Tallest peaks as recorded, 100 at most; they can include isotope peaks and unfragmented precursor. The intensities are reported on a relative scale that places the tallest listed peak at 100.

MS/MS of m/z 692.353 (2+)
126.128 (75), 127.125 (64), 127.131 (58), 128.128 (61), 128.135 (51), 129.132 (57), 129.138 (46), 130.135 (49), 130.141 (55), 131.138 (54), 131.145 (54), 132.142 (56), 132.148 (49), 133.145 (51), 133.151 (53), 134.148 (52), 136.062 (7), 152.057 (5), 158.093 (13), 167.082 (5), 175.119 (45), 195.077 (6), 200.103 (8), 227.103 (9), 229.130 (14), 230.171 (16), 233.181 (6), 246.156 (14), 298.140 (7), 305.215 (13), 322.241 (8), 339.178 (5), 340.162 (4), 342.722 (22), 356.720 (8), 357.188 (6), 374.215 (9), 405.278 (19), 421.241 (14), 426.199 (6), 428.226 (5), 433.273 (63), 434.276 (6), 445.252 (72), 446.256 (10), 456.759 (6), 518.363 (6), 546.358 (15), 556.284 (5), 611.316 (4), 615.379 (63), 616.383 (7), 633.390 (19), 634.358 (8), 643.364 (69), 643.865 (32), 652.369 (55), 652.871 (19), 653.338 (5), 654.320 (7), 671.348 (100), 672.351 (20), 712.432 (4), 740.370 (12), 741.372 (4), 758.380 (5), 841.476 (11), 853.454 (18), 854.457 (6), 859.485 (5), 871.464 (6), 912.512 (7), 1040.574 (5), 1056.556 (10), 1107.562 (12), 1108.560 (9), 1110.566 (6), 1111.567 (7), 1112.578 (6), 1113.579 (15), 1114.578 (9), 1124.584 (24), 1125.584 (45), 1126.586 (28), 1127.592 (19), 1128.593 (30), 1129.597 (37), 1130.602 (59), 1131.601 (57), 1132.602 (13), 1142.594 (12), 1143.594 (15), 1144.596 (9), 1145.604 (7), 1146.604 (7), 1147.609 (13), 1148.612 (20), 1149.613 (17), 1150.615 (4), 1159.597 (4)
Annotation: 175.119 is y_1 +R | 246.156 is y_2 +A | 374.215 is y_3 +Q | 445.252 is y_4 +A | 671.348 is y_6 +PE | 433.273 is b_1 +(+304.21)-Q | 546.358 is b_2 +L | 158.093 is y_1-17 | 229.130 is y_2-17 | 357.188 is y_3-17 | 428.226 is y_4-17 | 556.284 is y_5-18 | 653.338 is y_6-18 | 654.320 is y_6-17 | 740.370 is y_7-98 | 853.454 is y_8-98 | 615.379 is b_3-98 | 712.432 is b_4-98 | 841.476 is b_5-98 | 912.512 is b_6-98 | 1040.574 is b_7-98 | 405.278 is a_1 | 518.363 is a_2 | 643.364 is precursor-98^2 | 200.103 is AQ internal | 227.103 is PE internal | 298.140 is PEA internal | 426.199 is PEAQ internal | 305.215 is intact tag | 126.128 is tag reporter | 127.125 is tag reporter | 127.131 is tag reporter | 128.128 is tag reporter | 128.135 is tag reporter | 129.132 is tag reporter | 129.138 is tag reporter | 130.135 is tag reporter | 130.141 is tag reporter | 131.138 is tag reporter | 131.145 is tag reporter | 132.142 is tag reporter | 132.148 is tag reporter | 133.145 is tag reporter | 133.151 is tag reporter | 134.148 is tag reporter | 434.276 is b_1 isotope | 446.256 is y_4 isotope | 616.383 is b_3-98 isotope | 643.865 is precursor-98^2 isotope | 672.351 is y_6 isotope | 741.372 is y_7-98 isotope | 854.457 is y_8-98 isotope
Assignment: (+304.21)-QLS(+79.97)PEAQAR (confidence 0.99)
Modified residues: a TMTpro tag on the N-terminus and phosphorylation on S3; Molecular formula: C49[13C]7H96N15[15N]2O21P; Calculated mass: 1382.6880 Da; Intensity explained: 69%; Species: Mus musculus; Precursor neutral mass: 1382.691 Da; Residues the ladder does not order: P4-E5

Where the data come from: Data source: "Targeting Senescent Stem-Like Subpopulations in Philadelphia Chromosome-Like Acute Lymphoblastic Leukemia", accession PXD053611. The biological material was derived from Mus musculus. Sample details: run type: fraction series; material: leukemia cells from xenograft; health: CRLF2-rearranged Ph-like B-cell acute lymphoblastic leukemia; treatment: ruxolitinib in vivo; extract: TiO2 phosphopeptide enrichment; mixed channels: ruxolitinib 0, 3, 7, 28, 56 days in two xenograft models; fraction: 4. Proteins were subjected to digestion with trypsin. The instrument in this experiment was Q Exactive HF; ions were fragmented by HCD.